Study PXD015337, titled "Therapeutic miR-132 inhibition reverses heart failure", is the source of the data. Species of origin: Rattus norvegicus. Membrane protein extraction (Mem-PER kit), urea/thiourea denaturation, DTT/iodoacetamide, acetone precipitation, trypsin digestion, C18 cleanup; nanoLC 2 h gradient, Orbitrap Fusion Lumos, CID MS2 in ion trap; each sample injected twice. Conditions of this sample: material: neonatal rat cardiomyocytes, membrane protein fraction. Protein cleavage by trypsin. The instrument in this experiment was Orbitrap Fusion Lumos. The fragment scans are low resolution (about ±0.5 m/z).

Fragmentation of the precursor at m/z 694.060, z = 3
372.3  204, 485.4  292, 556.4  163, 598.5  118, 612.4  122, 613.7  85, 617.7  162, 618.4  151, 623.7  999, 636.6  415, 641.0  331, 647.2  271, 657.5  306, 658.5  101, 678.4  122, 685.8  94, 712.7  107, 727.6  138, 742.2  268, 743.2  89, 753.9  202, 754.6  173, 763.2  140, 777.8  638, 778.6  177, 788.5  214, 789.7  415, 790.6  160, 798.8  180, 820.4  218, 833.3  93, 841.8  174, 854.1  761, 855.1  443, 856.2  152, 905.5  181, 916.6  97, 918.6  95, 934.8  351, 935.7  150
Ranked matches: {"IVWQAEKPVLQMTALPQK": "99%"}
Modifications: none
Bonds covered: 12 of 17
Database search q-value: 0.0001
Order not fixed by the main ion series: I1-V2, P8-L10, P16-K18
Peaks accounted for: y3 (372.3) | y4 (485.4) | y5 (556.4) | b5 (598.5) | y11²⁺ (613.7) | y16³⁺ (623.7) | b11²⁺ (647.2) | y6 (657.5) | y6 isotope (658.5) | b12²⁺ (712.7) | b6 (727.6) | y13²⁺ (742.2) | b13-H2O²⁺ (753.9) | b13²⁺ (763.2) | y14²⁺ (777.8) | y7 (788.5) | b14-H2O²⁺ (789.7) | b14²⁺ (798.8) | y15²⁺ (841.8) | y8 (916.6) | y16²⁺ (934.8)